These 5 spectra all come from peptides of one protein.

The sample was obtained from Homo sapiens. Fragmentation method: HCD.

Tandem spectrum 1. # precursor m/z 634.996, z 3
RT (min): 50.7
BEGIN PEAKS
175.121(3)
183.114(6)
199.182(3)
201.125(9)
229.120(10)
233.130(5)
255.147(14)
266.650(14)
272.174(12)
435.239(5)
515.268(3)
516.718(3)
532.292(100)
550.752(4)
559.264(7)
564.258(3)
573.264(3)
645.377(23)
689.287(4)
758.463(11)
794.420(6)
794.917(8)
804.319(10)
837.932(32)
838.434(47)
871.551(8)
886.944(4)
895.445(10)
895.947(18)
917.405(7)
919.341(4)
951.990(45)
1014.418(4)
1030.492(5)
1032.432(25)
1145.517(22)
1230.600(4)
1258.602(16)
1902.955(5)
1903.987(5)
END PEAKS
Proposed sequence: LDSGASRDDDLLLPYPR [0.99]
Fragment assignments:
532.29,y4
838.43,y15^2 13C
951.99,precursor^2
837.93,y15^2
1032.43,b10
645.38,y5
1145.52,b11
895.95,y16^2 13C
1258.60,b12
255.15,y2-NH3
266.65,y4^2
272.17,y2
758.46,y6
229.12,b2
895.45,y16^2
201.13,a2
871.55,y7
794.92,y14^2 13C
917.41,b9
794.42,y14^2
435.24,y3
1014.42,b10-H2O
1230.60,a12
516.72,b10^2
573.26,b11^2
175.12,y1
564.26,b11-H2O^2
515.27,y4-NH3

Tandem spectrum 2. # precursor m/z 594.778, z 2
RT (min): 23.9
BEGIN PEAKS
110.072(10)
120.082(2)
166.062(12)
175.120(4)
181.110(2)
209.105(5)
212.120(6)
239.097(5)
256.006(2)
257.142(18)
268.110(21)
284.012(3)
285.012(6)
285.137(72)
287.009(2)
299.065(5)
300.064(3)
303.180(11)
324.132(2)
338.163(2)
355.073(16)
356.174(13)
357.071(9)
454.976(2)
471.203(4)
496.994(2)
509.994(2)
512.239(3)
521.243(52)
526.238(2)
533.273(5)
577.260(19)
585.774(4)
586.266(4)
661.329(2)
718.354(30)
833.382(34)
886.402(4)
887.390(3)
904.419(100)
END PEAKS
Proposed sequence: FHADGQTEQR [0.99]
Fragment assignments:
904.42,y8
285.14,b2
521.24,y9^2
833.38,y7
718.35,y6
257.14,a2
356.17,b3
303.18,y2
110.07,Imm-H
209.11,internal HA
533.27,y4
585.77,precursor-H2O^2
886.40,y8-H2O
471.20,b4
586.27,precursor-NH3^2
175.12,y1
887.39,y8-NH3
512.24,y9-H2O^2
181.11,internal HA-CO
120.08,Imm-F
661.33,y5
338.16,b3-H2O
324.13,internal HAD

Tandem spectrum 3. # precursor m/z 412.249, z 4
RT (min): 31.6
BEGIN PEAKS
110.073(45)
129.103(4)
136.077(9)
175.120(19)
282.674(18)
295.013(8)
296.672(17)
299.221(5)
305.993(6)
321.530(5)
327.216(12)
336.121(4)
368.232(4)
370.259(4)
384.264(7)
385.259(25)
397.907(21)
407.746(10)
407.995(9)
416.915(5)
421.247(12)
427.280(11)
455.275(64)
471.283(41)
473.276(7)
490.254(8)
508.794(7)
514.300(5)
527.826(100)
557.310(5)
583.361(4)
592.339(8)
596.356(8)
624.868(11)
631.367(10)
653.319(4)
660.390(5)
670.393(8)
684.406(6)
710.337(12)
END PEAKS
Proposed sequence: RAVAGHLTRAVEPLR [0.99]
Fragment assignments:
527.83,y9^2
455.28,b5
110.07,Imm-H
471.28,y8^2
385.26,y3
397.91,y10^3
175.12,y1
296.67,b6^2
327.22,b3
421.25,b12^3
427.28,a5
624.87,y11^2
407.75,precursor-H2O^4
631.37,b12^2
408.00,precursor-NH3^4
596.36,y10^2
592.34,b6
473.28,b9-NH3^2
508.79,b10-NH3^2
684.41,y6
416.92,y11^3
660.39,y12^2
514.30,y4
321.53,b9^3
299.22,a3
368.23,y3-NH3

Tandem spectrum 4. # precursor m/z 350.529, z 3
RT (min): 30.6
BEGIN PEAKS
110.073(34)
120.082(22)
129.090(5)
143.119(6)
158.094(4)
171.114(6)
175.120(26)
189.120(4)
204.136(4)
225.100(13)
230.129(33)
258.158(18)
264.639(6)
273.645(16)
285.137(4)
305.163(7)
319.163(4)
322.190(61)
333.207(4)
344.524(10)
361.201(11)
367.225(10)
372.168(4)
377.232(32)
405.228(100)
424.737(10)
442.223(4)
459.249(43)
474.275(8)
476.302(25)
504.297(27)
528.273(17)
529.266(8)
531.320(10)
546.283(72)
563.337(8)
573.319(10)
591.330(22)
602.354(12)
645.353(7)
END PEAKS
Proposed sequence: RTFVSHFR [0.99]
Fragment assignments:
405.23,b3
546.28,y4
322.19,y2
459.25,y3
110.07,Imm-H
230.13,y3^2
377.23,a3
504.30,b4
175.12,y1
476.30,a4
120.08,Imm-F
591.33,b5
258.16,b2
528.27,y4-H2O
273.65,y4^2
225.10,internal SH
573.32,b5-H2O
344.52,precursor-H2O^3
563.34,a5
645.35,y5
305.16,y2-NH3
264.64,y4-H2O^2
285.14,internal HF
442.22,y3-NH3
372.17,internal SHF
158.09,y1-NH3

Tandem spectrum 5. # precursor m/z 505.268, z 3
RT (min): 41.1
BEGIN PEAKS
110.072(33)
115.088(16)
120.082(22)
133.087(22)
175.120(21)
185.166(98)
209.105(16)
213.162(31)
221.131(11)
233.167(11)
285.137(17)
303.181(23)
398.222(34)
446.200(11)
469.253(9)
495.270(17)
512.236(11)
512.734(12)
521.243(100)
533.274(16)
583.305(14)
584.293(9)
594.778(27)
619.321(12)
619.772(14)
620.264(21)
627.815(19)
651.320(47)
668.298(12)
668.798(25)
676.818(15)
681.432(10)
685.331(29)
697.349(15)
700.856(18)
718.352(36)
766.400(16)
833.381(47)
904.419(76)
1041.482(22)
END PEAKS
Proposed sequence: LVLFHADGQTEQR [0.99]
Fragment assignments:
521.24,y9^2
185.17,a2
904.42,y8
651.32,y11^2
833.38,y7
718.35,y6
398.22,internal LFH
110.07,Imm-H
213.16,b2
594.78,y10^2
303.18,y2
120.08,Imm-F
1041.48,y9
175.12,y1
700.86,y12^2
285.14,internal FH
209.11,internal HA
533.27,y4
512.73,y9-NH3^2
512.24,y9-H2O^2

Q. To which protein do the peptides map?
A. N-acetylglucosamine-1-phosphodiester alpha-N-acetylglucosaminidase (NAGPA, Q9UK23).

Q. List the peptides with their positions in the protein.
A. LDSGASRDDDLLLPYPR (26-42), RTFVSHFR (79-86), RAVAGHLTRAVEPLR (88-102), LVLFHADGQTEQR (251-263), FHADGQTEQR (254-263).

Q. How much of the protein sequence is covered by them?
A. Covered residues: 53/515 (10%).